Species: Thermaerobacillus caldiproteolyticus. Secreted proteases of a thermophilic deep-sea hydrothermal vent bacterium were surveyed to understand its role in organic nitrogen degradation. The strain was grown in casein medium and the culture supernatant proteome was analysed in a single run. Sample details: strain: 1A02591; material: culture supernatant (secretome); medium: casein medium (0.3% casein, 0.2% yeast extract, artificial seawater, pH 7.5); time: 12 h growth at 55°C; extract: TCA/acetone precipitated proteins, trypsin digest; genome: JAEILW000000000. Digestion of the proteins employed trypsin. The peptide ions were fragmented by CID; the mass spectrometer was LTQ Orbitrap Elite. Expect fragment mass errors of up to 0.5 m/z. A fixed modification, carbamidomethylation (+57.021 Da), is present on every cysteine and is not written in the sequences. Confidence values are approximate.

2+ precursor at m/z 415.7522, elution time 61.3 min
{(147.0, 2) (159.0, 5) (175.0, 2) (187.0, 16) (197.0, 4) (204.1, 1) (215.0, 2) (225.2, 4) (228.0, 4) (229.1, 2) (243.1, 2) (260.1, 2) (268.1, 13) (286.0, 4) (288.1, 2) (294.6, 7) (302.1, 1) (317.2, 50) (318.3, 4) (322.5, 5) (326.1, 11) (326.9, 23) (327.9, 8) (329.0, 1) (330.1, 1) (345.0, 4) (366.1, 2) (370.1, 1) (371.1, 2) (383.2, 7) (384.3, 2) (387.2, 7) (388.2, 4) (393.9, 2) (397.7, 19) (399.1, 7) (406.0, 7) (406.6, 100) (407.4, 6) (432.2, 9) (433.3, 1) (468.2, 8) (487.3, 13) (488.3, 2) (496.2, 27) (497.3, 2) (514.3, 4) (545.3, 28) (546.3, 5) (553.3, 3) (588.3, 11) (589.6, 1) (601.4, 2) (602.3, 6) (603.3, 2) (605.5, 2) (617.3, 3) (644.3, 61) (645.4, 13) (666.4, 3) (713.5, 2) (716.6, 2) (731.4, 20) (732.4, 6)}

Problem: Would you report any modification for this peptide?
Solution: No reportable modification.

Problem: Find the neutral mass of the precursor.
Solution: 829.490 Da, calculated as (m/z − 1.00728) × 2.

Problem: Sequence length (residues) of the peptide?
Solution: Residue count: 8.

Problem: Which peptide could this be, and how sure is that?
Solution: VSVIDIGK (99%)

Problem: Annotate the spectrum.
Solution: 317.2 y3, 432.2 y4, 545.3 y5, 644.3 y6, 731.4 y7, 187.0 b2, 286.0 b3, 399.1 b4, 514.3 b5, 268.1 b3-18, 496.2 b5-18, 159.0 a2, 406.6 precursor-18^2, 433.3 y4 isotope, 497.3 b5-18 isotope, 546.3 y5 isotope, 645.4 y6 isotope, 732.4 y7 isotope

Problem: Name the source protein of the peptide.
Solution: CO/xanthine dehydrogenase Mo-binding subunit (HNR31_003465, A0A7V9Z9P0), residues 648 to 655.

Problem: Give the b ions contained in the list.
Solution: b2, b3, b4 and b5.